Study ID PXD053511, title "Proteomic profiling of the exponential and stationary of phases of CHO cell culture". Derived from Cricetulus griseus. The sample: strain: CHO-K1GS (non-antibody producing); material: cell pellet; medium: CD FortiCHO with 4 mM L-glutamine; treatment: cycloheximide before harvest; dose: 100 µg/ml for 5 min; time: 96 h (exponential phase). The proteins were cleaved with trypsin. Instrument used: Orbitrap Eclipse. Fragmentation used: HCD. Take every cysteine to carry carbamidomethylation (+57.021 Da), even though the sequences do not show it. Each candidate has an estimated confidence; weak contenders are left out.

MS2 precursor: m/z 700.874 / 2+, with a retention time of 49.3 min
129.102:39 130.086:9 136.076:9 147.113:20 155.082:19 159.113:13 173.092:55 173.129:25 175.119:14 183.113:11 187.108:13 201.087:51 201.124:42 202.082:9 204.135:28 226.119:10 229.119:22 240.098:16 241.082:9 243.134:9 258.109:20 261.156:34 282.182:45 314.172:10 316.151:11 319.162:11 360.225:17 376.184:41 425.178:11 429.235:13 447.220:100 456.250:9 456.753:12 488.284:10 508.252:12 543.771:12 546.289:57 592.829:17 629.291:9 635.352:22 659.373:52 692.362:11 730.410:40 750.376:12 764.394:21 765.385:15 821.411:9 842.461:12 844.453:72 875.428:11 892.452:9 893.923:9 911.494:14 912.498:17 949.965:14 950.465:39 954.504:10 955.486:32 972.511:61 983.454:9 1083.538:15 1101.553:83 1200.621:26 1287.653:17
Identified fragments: 129.102 y1-H2O+ | 130.086 y1-NH3+ | 147.113 y1+ | 173.129 a2+ | 183.113 b2-H2O+ | 187.108 y2-NH3+ | 201.124 b2+ | 204.135 y2+ | 229.119 internal VE | 240.098 internal EQ-H2O | 258.109 internal EQ | 282.182 b3-H2O+ | 316.151 internal SVE | 319.162 y3+ | 376.184 y4+ | 429.235 b4+ | 447.220 y5+ | 546.289 y6+ | 659.373 y7+ | 692.362 precursor-NH3++ | 730.410 y8+ | 844.453 y9+ | 954.504 y10-H2O+ | 955.486 y10-NH3+ | 972.511 y10+ | 1083.538 y11-H2O+ | 1101.553 y11+ | 1200.621 y12+ | 1287.653 y13+
Interpretation: LSVEQNALVAGDGK, confident, 99%
Mods: none
Elemental formula: C59H101N17O22
Bonds covered: 13 of 13
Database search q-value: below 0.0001
Organism: Cricetulus griseus
Stretches of unproven order: none